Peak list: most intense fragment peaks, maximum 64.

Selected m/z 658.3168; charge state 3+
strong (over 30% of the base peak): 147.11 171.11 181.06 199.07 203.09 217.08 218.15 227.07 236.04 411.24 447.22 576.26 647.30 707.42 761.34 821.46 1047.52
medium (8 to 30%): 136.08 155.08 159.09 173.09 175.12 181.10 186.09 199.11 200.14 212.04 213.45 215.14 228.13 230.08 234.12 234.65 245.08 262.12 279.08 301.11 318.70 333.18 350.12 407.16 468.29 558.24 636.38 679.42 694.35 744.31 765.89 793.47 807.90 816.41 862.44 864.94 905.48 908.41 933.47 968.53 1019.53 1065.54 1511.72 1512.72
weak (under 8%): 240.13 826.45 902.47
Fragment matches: 218.15 = y2; 647.30 = y6; 761.34 = y7; 147.11 = y1; 1047.52 = b10-H2O; 447.22 = y4; 576.26 = y5; 227.07 = b2-H2O; 217.08 = a2; 171.11 = internal PT-CO; 864.94 = y16(2+); 816.41 = y15(2+); 694.35 = b6-H2O; 468.29 = internal PTLR; 333.18 = y3; 245.08 = b2; 200.14 = y2-H2O; 807.90 = y15-NH3(2+); 744.31 = y7-NH3; 262.12 = internal NF; 186.09 = internal AN; 199.11 = internal PT; 908.41 = y8; 230.08 = internal ND; 1065.54 = b10; 181.10 = internal PT-H2O; 765.89 = y14(2+); 862.44 = b8-H2O; 234.12 = internal NF-CO; 215.14 = internal TL; 301.11 = internal NDA; 240.13 = internal PAA
Putative peptide: EDPTLRPAANFNAENDAK
Conf.: 99%
Modified residues: none
Theoretical neutral mass: 1971.9286 Da
Mass error: -0.0 ppm
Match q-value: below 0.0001
Protein: Annexin (DPMN_025094, A0A9D4LQG7)
Residues: 248-265
Organism: Dreissena polymorpha
Measured neutral mass: 1971.929 Da
Residues the ladder does not order: E1-D2, L5-N10

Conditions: The specimen is from Dreissena polymorpha. Digest: trypsin. Data were collected on Q Exactive HF.